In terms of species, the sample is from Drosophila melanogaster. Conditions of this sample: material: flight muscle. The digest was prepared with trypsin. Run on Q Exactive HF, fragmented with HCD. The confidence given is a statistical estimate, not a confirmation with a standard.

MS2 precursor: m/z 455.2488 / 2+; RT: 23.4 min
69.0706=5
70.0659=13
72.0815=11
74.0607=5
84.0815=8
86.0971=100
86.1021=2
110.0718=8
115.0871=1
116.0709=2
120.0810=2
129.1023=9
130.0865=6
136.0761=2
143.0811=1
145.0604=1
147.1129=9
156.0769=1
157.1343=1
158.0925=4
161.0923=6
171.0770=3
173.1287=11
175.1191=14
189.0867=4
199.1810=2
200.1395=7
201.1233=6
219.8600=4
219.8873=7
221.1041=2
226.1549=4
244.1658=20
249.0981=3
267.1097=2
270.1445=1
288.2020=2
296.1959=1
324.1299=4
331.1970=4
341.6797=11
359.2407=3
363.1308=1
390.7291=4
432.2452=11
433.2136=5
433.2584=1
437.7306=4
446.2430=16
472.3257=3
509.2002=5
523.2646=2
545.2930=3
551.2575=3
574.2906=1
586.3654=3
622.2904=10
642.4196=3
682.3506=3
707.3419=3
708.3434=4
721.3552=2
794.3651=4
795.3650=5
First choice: EH(cam)NLALR (45%)
Observed mass: 908.483 Da
Peak labels:
immonium L/I: 86.0971
immonium H: 110.0718
y1-NH3: 158.0925
y1: 175.1191
y2: 288.2020
b2: 324.1299
y3: 359.2407
y6^2: 390.7291
parent-H2O^2: 446.2430
y4: 472.3257
a4: 523.2646
b4: 551.2575
y5: 586.3654
b5: 622.2904